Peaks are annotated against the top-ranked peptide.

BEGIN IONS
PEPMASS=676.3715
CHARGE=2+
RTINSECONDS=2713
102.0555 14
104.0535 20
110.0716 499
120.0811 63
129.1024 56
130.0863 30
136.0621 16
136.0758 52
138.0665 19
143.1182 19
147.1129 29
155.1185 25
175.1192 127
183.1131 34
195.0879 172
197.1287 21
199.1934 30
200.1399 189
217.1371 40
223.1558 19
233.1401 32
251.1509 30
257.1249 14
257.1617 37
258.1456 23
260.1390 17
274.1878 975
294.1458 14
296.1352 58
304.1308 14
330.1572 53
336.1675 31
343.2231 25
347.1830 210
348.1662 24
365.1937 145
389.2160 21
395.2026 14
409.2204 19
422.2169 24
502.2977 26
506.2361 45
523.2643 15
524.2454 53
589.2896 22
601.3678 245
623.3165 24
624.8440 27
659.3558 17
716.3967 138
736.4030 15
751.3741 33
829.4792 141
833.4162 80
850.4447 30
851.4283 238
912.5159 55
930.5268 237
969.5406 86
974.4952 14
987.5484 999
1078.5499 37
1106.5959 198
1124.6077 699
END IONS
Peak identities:
  175.1192 y1
  274.1878 y2
  389.2160 y3
  502.2977 y4
  601.3678 y5
  716.3967 y6
  829.4792 y7
  930.5268 y8
  987.5484 y9
  1124.6077 y10
  365.1937 b3
  422.2169 b4
  523.2643 b5
  751.3741 b7
  850.4447 b8
  1078.5499 b10
  257.1617 y2-NH3
  912.5159 y8-H2O
  969.5406 y9-H2O
  1106.5959 y10-H2O
  347.1830 b3-H2O
  348.1662 b3-NH3
  506.2361 b5-NH3
  833.4162 b8-NH3
  200.1399 a2
  195.0879 internal HG
  223.1558 internal IH-CO
  251.1509 internal IH
  296.1352 internal HGT
  409.2204 internal IHGT
  110.0716 immonium H
Proposed sequence: NIHGTIDVLDVR (confident)
PTMs: none | Formula: C58H98N18O19 | Intensity explained: 83% | Backbone bonds with an ion: 10 of 11 | Neutral mass: 1350.728 Da | Order not fixed by the main ion series: N1-I2

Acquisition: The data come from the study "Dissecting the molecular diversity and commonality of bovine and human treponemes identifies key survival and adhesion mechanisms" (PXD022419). Experimental condition: organism: Treponema phagedenis; material: cell pellet. The proteins underwent trypsin digestion. Note that the instrument was Q Exactive.